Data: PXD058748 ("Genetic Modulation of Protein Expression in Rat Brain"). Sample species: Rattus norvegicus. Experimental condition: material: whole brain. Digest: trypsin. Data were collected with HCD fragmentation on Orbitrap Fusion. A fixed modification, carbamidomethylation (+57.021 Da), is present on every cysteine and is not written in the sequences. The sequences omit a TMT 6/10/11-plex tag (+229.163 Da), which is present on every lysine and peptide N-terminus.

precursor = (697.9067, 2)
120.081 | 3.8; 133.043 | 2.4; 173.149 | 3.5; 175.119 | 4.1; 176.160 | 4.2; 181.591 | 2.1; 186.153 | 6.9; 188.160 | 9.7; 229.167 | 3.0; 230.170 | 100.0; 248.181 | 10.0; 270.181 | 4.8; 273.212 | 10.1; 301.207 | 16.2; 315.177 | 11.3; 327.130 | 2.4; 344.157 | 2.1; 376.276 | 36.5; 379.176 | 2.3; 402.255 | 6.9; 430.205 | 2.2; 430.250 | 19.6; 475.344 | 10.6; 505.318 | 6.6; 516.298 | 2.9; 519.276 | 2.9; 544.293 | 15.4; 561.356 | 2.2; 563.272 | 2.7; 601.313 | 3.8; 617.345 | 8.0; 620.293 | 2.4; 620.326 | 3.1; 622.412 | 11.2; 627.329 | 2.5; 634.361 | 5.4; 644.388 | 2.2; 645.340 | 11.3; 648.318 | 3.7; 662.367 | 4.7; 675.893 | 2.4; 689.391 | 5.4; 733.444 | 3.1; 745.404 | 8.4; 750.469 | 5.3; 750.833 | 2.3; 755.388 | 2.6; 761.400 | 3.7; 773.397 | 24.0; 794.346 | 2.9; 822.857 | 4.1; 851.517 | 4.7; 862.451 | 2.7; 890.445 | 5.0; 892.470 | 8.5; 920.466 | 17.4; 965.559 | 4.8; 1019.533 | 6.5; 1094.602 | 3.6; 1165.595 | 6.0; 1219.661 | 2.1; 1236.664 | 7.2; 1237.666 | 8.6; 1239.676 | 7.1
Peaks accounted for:
| m/z | ion |
|---|---|
| 376.276 | y1 |
| 475.344 | y2 |
| 622.412 | y3 |
| 750.469 | y4 |
| 851.517 | y5 |
| 965.559 | y6 |
| 1094.602 | y7 |
| 301.207 | b1 |
| 430.250 | b2 |
| 544.293 | b3 |
| 645.340 | b4 |
| 773.397 | b5 |
| 920.466 | b6 |
| 1019.533 | b7 |
| 733.444 | y4-NH3 |
| 627.329 | b4-H2O |
| 755.388 | b5-H2O |
| 273.212 | a1 |
| 402.255 | a2 |
| 516.298 | a3 |
| 617.345 | a4 |
| 745.404 | a5 |
| 892.470 | a6 |
| 689.391 | parent-NH3^2 |
| 344.157 | int NTQ |
| 120.081 | Imm-F |
| 230.170 | tag ion |
Leading candidate: AENTQFVK, 0.99
Formula: C57[13C]8H105N13[15N]2O18
Error: +1.2 ppm
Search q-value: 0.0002
Precursor neutral mass: 1393.799 Da